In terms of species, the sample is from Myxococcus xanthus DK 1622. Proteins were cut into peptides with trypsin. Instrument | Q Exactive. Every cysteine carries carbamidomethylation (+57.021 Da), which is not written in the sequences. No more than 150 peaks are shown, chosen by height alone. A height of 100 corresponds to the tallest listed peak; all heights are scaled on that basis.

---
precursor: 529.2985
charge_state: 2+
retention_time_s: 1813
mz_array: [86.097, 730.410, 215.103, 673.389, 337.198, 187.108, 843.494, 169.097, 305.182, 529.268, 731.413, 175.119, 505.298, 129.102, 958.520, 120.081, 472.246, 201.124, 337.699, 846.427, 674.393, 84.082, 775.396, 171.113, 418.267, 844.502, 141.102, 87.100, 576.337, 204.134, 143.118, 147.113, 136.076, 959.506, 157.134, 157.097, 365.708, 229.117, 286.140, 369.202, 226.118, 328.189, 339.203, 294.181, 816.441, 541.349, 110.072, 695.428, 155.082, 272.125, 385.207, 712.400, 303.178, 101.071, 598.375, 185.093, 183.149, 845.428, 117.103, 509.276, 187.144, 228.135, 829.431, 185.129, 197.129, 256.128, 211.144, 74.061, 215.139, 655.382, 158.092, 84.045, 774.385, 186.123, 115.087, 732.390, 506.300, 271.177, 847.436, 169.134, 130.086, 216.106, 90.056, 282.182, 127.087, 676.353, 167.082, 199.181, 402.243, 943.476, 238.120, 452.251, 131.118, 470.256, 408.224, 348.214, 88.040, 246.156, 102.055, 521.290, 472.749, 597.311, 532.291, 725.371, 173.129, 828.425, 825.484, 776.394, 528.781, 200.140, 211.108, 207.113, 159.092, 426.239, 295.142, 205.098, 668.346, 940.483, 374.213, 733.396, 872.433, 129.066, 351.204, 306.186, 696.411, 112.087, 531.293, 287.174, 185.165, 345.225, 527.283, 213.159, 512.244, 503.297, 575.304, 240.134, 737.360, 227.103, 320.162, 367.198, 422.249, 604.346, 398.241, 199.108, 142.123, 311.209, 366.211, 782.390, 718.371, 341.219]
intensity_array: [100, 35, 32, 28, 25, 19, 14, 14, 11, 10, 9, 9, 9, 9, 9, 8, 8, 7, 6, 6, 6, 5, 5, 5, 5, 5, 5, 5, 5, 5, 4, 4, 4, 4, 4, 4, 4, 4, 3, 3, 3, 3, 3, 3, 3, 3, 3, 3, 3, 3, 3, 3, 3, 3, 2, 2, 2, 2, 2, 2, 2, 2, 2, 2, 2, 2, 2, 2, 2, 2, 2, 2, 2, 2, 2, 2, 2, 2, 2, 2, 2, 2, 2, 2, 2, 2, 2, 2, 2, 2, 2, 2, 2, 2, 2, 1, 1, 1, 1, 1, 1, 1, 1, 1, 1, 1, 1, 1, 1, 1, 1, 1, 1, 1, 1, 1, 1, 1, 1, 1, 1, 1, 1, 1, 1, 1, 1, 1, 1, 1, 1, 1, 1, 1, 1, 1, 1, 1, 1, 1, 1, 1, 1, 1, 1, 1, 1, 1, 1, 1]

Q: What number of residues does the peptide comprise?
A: The peptide has 11 residues.

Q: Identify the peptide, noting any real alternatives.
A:
- VDLGPASLTGK: 99%

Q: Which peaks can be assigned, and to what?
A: 74.061 imm. T, 84.082 imm. K-NH3, 86.097 imm. L/I, 87.100 imm. L/I isotope, 88.040 imm. D, 127.087 GP-CO internal, 129.102 y1-H2O, 130.086 y1-NH3, 141.102 PA-CO internal, 143.118 LG-CO internal, 147.113 y1, 155.082 GP internal, 169.097 PA internal, 171.113 LG internal, 173.129 SL-CO internal, 186.123 y2-H2O, 187.108 a2, 187.144 LT-CO internal, 197.129 LT-H2O internal, 201.124 SL internal, 204.134 y2, 215.103 b2, 215.139 LT internal, 216.106 b2 isotope, 226.118 GPA internal, 229.117 DL internal, 238.120 PAS-H2O internal, 256.128 PAS internal, 286.140 DLG internal, 287.174 y3-H2O, 305.182 y3, 306.186 y3 isotope, 328.189 b3, 337.198 y7(2+), 337.699 y7(2+) isotope, 339.203 LGPA internal, 365.708 y8(2+), 366.211 y8(2+) isotope, 367.198 b4-H2O, 385.207 b4, 418.267 y4, 422.249 y9(2+), 505.298 y5, 506.300 y5 isotope, 527.283 PASLTG internal, 576.337 y6, 655.382 y7-H2O, 673.389 y7, 674.393 y7 isotope, 712.400 y8-H2O, 730.410 y8, 731.413 y8 isotope, 825.484 y9-H2O, 843.494 y9, 844.502 y9 isotope, 958.520 y10